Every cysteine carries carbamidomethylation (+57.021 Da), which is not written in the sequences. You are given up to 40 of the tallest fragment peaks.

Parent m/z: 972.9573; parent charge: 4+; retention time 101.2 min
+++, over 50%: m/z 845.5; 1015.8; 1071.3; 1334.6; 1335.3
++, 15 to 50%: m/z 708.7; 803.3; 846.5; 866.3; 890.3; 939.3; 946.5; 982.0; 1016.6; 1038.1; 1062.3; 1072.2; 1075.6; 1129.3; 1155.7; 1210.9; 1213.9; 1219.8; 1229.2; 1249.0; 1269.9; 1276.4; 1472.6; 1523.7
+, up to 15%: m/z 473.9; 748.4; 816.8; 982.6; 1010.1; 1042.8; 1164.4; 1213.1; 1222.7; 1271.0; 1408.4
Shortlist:
1. KIDGSTNFENLTIESVGNDFSRLEFETPNEDDQK (probable, 90%)
PTMs: none
Share of listed intensity explained: 63%
Protein match: Membrane lipoprotein (mhp640, Q5ZZR7)
Taxon: Mesomycoplasma hyopneumoniae
Residues whose order the peaks leave open: K1-L11, T12-E14, S15-V16, N18-R22, N29-E30, D31-K34
Fragment annotation: 473.9 (y8++); 748.4 (y6+); 845.5 (y7+); 846.5 (y7+ iso1); 939.3 (b25+++); 946.5 (y8+); 982.0 (b26+++); 1015.8 (b27+++); 1042.8 (y17++); 1071.3 (y18++); 1075.6 (y9+); 1129.3 (b30+++); 1164.4 (y20++); 1213.1 (b22++); 1219.8 (b11+ or y21-H2O++); 1222.7 (y10+); 1269.9 (b23++); 1334.6 (b24++); 1335.3 (y23++); 1472.6 (b26++)

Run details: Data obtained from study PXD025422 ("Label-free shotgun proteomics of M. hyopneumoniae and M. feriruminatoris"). The study covers Mesomycoplasma hyopneumoniae 232 and Mycoplasma feriruminatoris. Recorded for this sample: strain: 232; material: cells; medium: Hayflick medium without glucose with 0.5% sodium pyruvate; time: 48 h growth. Digestion of the proteins employed trypsin. Mass spectrometer LTQ Orbitrap Velos, fragmentation CID. The fragment scans are low resolution (about ±0.5 m/z).